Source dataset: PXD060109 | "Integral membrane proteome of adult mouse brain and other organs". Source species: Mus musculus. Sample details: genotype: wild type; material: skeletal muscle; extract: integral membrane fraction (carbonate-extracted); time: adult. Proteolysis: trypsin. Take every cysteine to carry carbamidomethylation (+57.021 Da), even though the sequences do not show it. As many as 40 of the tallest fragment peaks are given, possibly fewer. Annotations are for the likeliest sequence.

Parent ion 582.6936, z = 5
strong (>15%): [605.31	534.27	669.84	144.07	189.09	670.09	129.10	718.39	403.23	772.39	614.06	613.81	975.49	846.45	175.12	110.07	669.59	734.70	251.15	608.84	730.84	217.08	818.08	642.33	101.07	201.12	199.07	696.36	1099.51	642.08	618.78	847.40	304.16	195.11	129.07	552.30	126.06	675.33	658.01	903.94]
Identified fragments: y1 +R 175.12, y2 +E 304.16, y3 +V 403.23, y4 +M 534.27, y5 +A 605.31, y6 +L 718.39, y7 +Q 846.45, y8 +E 975.49, y9++ +K 552.30, y10++ +L 608.84, y17+++ 658.01, y18+++ +D 696.36, y19+++ +D 734.70, y20+++ +L 772.39, y21+++ +H 818.08, b2 +DT 217.08, b16++ 903.94, b2-H2O 199.07, a2 189.09, internal-LH 251.15, imm(Q) 101.07, imm(H) 110.07
ID: DTQLHLDDALRGQDDLKEQLAMVER
Reliability: confident
Modifications: none | Elemental formula: C121H201N37O44S | Calculated mass: 2908.4349 Da | Error: -1.1 ppm | Matched intensity: 58% | Backbone bonds with an ion: 16 of 24 | Species: Mus musculus